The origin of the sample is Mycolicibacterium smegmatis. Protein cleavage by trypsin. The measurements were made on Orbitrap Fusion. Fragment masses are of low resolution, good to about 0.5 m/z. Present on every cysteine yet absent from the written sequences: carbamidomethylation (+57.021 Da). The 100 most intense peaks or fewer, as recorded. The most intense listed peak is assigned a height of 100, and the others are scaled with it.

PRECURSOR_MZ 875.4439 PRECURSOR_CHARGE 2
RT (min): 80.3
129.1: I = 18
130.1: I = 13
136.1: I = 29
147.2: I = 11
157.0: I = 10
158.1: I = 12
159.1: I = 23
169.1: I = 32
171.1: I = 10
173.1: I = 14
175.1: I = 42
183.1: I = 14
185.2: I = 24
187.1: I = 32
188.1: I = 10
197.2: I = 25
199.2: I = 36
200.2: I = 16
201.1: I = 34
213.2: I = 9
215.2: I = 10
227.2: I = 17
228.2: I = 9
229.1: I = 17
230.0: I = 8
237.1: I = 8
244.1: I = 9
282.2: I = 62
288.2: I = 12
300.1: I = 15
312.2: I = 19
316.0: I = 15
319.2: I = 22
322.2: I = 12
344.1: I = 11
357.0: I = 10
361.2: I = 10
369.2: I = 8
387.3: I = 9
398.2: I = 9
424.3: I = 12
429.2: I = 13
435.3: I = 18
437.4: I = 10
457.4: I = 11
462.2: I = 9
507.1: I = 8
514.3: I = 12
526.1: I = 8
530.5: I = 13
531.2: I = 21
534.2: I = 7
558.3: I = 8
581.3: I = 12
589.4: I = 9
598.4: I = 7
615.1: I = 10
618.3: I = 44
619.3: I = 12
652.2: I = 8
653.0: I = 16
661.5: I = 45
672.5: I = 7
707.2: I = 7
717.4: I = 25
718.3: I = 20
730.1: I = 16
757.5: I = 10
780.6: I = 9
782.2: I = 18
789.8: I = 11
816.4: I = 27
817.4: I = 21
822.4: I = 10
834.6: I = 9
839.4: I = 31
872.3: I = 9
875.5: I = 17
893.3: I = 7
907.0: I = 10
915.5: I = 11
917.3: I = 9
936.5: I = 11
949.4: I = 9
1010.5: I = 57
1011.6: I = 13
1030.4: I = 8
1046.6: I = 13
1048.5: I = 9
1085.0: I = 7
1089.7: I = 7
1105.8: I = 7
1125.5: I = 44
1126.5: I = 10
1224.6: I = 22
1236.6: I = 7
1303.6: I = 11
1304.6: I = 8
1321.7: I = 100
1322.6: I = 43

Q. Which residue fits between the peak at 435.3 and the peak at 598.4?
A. The spacing of 163.1 matches tyrosine (Y), whose residue mass is 163.1.

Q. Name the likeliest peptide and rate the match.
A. LSVEPVDGNGPSYFLR
P(correct): 0.99
Alternatives: nothing close

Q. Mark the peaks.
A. 175.1 y1; 288.2 y2; 435.3 y3; 598.4 y4; 839.4 y7; 1010.5 y9; 1125.5 y10; 1224.6 y11; 1321.7 y12; 661.5 y12^2; 201.1 b2; 300.1 b3; 429.2 b4; 158.1 y1-17; 581.3 y4-17; 822.4 y7-17; 936.5 y8-17; 1303.6 y12-18; 652.2 y12-18^2; 183.1 b2-18; 282.2 b3-18; 893.3 b9-18; 1048.5 b11-17; 173.1 a2; 136.1 imm. Y; 1011.6 y9 iso1; 1126.5 y10 iso1; 1322.6 y12 iso1

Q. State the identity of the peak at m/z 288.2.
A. m/z 288.2 corresponds to y2, i.e. the last 2 residues (LR), charge 1+.

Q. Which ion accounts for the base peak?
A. m/z 1321.7 is identified as y12, representing the last 12 residues (PVDGNGPSYFLR), charge 1+.